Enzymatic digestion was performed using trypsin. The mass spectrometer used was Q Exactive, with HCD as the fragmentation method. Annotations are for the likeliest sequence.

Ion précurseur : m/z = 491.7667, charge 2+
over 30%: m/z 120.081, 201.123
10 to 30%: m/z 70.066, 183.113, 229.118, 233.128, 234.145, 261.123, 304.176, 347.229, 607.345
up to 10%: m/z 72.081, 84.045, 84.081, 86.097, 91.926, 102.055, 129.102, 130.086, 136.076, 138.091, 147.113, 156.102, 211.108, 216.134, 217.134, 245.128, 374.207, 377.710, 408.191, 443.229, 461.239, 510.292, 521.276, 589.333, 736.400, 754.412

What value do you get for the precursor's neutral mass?
Taking the proton mass 1.00728 off the m/z and then multiplying by 2 gives 981.519 Da.

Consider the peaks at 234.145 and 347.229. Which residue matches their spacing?
The gap comes to 113.084. The residue that fits is leucine or isoleucine (L/I), residue mass 113.084.

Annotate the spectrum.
[(147.11, "y1"), (234.15, "y2"), (347.23, "y3"), (510.29, "y4"), (607.35, "y5"), (304.18, "y5^2"), (754.41, "y6"), (377.71, "y6^2"), (229.12, "b2"), (129.10, "y1-H2O"), (130.09, "y1-NH3"), (216.13, "y2-H2O"), (589.33, "y5-H2O"), (736.40, "y6-H2O"), (211.11, "b2-H2O"), (102.06, "a1"), (201.12, "a2"), (217.13, "int. FP-CO"), (233.13, "int. PY-CO"), (245.13, "int. FP"), (261.12, "int. PY"), (374.21, "int. PYL"), (408.19, "int. FPY"), (461.24, "int. PYLS"), (521.28, "int. FPYL"), (70.07, "Imm-P"), (72.08, "Imm-V"), (84.05, "Imm-E-H2O"), (84.08, "Imm-K-NH3"), (86.10, "Imm-L/I"), (120.08, "Imm-F"), (136.08, "Imm-Y")]

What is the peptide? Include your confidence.
EVFPYLSK
Reliability: almost certain, 99%

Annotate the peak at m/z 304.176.
m/z 304.176: y5^2, the last 5 residues (PYLSK), charge 2+.

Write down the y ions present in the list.
y1, y2, y3, y4, y5 and y6.